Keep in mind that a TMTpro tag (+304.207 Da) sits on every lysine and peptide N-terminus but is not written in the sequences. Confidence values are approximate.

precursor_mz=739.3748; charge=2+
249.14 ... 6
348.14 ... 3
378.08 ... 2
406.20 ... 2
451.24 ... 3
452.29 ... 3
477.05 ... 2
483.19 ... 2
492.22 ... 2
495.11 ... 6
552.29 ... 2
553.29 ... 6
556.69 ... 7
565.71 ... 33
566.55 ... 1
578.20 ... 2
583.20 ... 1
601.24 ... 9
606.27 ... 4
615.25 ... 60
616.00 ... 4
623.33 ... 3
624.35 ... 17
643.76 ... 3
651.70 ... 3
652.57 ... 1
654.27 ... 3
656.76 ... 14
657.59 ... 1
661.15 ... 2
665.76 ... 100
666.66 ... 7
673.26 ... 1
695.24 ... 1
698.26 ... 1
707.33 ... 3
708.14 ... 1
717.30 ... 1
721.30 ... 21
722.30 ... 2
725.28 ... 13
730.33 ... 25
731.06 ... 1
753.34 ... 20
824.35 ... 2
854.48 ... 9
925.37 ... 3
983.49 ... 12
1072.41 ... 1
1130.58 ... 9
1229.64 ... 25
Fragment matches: 249.14 y2, 348.14 y3, 406.20 b1, 495.11 y4, 553.29 b2, 606.27 y5-H2O, 624.35 y5, 654.27 b3, 707.33 y6-H2O, 708.14 y6-H2O isotope, 725.28 y6, 730.33 p-H2O++, 753.34 b4, 824.35 y7, 854.48 b5, 925.37 y8, 983.49 b6, 1130.58 b7, 1229.64 b8
Peptide: TFTVTEM(ox)VTE [99%]
Formula: C58[13C]7H105N11[15N]2O23S | Monoisotopic mass: 1476.7343 Da | Intensity explained: 36% | Backbone bonds with an ion: 8 of 9 | Protein match: Immunoglobulin G-binding protein G (spg, P06654) | Organism: Streptococcus sp. | Measured neutral mass: 1476.735 Da | Cleavage: one end was not made by the enzyme | Residues whose order the peaks leave open: T9-E10

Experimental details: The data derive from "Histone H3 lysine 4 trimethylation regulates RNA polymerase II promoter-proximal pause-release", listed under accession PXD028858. The sample was obtained from Mus musculus. Sample conditions: strain: E14 embryonic stem cells, DPY30-mAID; material: cells; extract: immunoprecipitate; mixed conditions: vehicle (DMSO) 0 h and auxin 8 h; anti-RNA polymerase II and IgG control pull-downs. Digestion: trypsin. The spectra come from Orbitrap Fusion Lumos, and fragmentation was by CID. MS2 resolution: low (0.5 m/z tolerance).